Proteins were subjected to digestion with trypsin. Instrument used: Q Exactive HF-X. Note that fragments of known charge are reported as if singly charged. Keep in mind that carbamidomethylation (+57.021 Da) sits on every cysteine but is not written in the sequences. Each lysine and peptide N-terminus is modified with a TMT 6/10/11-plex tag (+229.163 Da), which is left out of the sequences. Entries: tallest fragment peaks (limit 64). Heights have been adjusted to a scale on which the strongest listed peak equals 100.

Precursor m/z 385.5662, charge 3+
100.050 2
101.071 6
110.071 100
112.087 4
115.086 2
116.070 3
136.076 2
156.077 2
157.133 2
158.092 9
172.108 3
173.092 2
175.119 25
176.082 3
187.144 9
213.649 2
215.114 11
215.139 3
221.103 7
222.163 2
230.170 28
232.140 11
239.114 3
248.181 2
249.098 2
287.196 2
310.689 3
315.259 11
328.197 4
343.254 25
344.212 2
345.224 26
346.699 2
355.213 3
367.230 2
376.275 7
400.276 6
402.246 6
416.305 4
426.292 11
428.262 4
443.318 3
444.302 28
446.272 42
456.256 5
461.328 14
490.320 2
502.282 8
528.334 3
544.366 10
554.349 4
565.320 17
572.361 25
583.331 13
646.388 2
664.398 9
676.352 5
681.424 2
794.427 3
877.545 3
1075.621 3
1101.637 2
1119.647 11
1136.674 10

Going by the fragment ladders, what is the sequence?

The neutral mass of the precursor (m/z 385.5662, 3+) is 1153.677 Da.

With water plus a proton (19.018) as the starting point, the y ladder from the C-terminus reads:
y1 175.119: +156.101 = R
y2 232.140: +57.021 = G
y3 345.224: +113.084 = L/I
y4 446.272: +101.048 = T
y5 583.331: +137.059 = H
Interval from the last y ion to the full peptide (MH+): 571.35 = a gap that may be R + W, after taking off the terminal +229.16 (this step gives no order)

Start at 1.007 (a proton) and follow the b series from the N-terminus:
b1 343.254: +342.247 = L/I with the terminal +229.16
b2 444.302: +101.048 = T
b3 572.361: +128.059 = Q

The peptide that matches is ITQHTLGR, with a calculated mass of 1153.677 Da. The steps do not tell L from I, so the letters chosen there are not shown by the ladders.

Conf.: very strong
Marked peaks: y1 (175.119) | y2 (232.140) | y3 (345.224) | y4 (446.272) | y5 (583.331) | b1 (343.254) | b2 (444.302) | b3 (572.361) | b4^2 (355.213) | y1-NH3 (158.092) | y2-NH3 (215.114) | y3-NH3 (328.197) | y4-H2O (428.262) | y5-H2O (565.320) | y7-H2O (794.427) | b2-H2O (426.292) | b3-H2O (554.349) | b4-NH3^2 (346.699) | a1 (315.259) | a2 (416.305) | a3 (544.366) | int(TL-CO) (187.144) | int(TL) (215.139) | int(HT-H2O) (221.103) | int(HT) (239.114) | immonium Q (101.071) | immonium H (110.071) | immonium R-NH3 (112.087) | cleaved tag (230.170)